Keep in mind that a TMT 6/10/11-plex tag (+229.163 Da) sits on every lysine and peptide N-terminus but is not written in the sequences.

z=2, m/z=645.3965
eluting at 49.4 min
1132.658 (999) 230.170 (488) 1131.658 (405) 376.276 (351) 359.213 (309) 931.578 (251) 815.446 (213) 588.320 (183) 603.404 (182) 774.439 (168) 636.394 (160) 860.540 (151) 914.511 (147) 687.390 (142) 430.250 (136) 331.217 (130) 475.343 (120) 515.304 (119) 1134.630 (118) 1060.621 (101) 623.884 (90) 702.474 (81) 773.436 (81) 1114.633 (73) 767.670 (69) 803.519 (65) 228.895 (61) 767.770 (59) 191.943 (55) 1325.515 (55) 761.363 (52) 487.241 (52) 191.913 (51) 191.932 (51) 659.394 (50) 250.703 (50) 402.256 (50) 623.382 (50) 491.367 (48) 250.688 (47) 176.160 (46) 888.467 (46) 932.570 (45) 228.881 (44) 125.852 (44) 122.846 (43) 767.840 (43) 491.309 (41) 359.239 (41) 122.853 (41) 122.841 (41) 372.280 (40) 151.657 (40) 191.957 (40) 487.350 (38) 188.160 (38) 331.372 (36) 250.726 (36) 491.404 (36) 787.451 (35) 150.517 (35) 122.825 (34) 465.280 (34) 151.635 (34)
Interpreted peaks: 230.170 [intact tag] | 376.276 [y1] | 359.213 [b1] | 931.578 [y7] | 815.446 [b6] | 588.320 [b4] | 603.404 [y3] | 636.394 [parent-H2O 2+] | 860.540 [y6] | 914.511 [b7] | 687.390 [b5] | 430.250 [b2] | 331.217 [a1] | 475.343 [y2] | 702.474 [y4] | 803.519 [y5] | 659.394 [a5] | 787.451 [a6]
Top hit: EAGTVQVK
Confidence: 99%
Mods: only the fixed ones
Formula: C51[13C]8H102N12[15N]2O17
Mass error: +2.2 ppm
Explained intensity: 46%
Bond coverage: 7 of 7
Species: Lacticaseibacillus rhamnosus
Measured neutral mass: 1288.778 Da
Order not fixed by the main ion series: none

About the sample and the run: Sample organism: Lacticaseibacillus rhamnosus. Vesicles lysed in 8 M urea, reduced with DTT, alkylated with iodoacetamide, trypsin digested, C18 desalted, TMT 6-plex labelled and pooled; nano-LC on PepMap C18 50 cm, 180 min gradient, Orbitrap Exploris 480. Sample details: strain: BS-Pro-8 (KCTC 15876BP); material: bacterial vesicles (extracellular vesicles and cell-derived vesicles, pooled); method: TMT 6-plex, nano-LC C18, Orbitrap Exploris 480; tmt channels: extracellular vesicles and cell-derived vesicles. Peptides were produced with trypsin as the protease. Precursor fragmentation: HCD.